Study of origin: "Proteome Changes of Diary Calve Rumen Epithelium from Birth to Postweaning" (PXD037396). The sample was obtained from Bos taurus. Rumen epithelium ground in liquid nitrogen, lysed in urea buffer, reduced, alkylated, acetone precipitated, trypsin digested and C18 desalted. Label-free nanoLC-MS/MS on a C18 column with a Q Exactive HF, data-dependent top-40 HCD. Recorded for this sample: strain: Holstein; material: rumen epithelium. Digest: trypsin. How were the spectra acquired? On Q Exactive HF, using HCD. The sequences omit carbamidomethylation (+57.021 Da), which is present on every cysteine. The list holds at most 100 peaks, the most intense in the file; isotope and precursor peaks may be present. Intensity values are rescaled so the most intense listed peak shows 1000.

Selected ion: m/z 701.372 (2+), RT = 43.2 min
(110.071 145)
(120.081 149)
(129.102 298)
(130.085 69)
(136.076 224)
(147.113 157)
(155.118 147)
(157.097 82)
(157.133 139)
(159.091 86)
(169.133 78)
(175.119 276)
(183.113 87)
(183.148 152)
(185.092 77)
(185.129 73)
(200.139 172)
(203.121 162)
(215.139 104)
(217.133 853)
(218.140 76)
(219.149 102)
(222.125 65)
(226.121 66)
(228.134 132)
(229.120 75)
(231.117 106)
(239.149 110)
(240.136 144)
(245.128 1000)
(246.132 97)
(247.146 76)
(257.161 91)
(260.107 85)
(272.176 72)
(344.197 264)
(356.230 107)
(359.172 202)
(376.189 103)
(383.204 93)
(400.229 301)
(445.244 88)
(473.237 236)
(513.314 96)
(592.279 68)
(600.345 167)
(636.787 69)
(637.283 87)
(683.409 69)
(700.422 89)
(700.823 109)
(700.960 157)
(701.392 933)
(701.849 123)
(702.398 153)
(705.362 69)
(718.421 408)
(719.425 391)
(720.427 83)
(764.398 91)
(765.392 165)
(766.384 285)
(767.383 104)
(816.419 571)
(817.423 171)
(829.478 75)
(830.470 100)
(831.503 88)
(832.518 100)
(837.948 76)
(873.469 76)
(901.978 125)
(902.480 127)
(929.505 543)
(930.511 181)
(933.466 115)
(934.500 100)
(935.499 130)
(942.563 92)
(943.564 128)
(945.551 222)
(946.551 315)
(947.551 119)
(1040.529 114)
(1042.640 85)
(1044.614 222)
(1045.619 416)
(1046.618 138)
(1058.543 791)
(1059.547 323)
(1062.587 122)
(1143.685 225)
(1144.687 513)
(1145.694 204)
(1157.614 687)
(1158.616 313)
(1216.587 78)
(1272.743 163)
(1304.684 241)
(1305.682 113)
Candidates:
- PFVELDTSLPAGR (0.99)
Modifications: none
Chemical formula: C63H100N16O20
Monoisotopic mass: 1400.7300 Da
Explained intensity: 41%
Backbone bonds with an ion: 9 of 12
Measured neutral mass: 1400.729 Da
Order not shown by the fragments: D6-T7, P10-G12
Fragment annotation:
175.119,y1+
400.229,y4+
513.314,y5+
600.345,y6+
816.419,y8+
929.505,y9+
1058.543,y10+
1157.614,y11+
1304.684,y12+
245.128,b2+
344.197,b3+
473.237,b4+
383.204,y4-NH3+
1040.529,y10-H2O+
217.133,a2+
445.244,a4+
376.189,int(FVE)
120.081,imm F
246.132,b2+ isotope
817.423,y8+ isotope
930.511,y9+ isotope
1059.547,y10+ isotope
1158.616,y11+ isotope
1305.682,y12+ isotope
Likely interfering peptide: KQVVNIPSFIVR, 2+, precursor 700.42. Ions: b2+ 257.161, b3+ 356.230, y6+ 718.421, y7+ 831.503, y8+ 945.551, y9+ 1044.614, y10+ 1143.685